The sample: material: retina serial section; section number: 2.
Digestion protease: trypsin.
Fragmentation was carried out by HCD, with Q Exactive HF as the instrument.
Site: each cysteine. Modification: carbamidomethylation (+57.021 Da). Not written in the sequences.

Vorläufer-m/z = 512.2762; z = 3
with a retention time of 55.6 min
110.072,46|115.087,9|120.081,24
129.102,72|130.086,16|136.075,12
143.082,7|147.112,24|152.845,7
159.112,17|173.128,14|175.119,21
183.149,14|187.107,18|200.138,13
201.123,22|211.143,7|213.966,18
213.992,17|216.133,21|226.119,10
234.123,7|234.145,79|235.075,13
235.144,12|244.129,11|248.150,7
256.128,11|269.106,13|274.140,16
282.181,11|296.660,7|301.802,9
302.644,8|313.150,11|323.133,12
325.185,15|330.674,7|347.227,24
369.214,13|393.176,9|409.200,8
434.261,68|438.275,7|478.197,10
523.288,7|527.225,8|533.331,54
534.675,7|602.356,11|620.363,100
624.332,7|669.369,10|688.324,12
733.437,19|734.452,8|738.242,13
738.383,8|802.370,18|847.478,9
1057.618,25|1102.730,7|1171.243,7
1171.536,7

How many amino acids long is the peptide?
Number of residues: 14.

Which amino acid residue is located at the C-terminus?
K (lysine).

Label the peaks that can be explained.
{"y6": 620.363, "y2": 234.145, "y1-H2O": 129.102, "y4": 434.261, "y5": 533.331, "y10": 1057.618, "y1": 147.112, "y3": 347.227, "int. LS": 201.123, "y2-H2O": 216.133, "y7": 733.437, "int. SV": 187.107, "b7": 802.370, "int. SV-CO": 159.112, "y1-NH3": 130.086, "int. SVS": 274.140, "int. PLN": 325.185, "int. PL-CO": 183.149, "int. LS-CO": 173.128, "b2": 235.075, "b6": 688.324, "int. SVS-H2O": 256.128, "y6-H2O": 602.356, "int. DK": 244.129, "b4": 478.197, "b7-NH3^2": 393.176, "y8": 847.478, "int. PL": 211.143, "b6-CH4SO": 624.332}

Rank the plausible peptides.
{"M(ox)SDKPLNLSVSLSK": 0.99}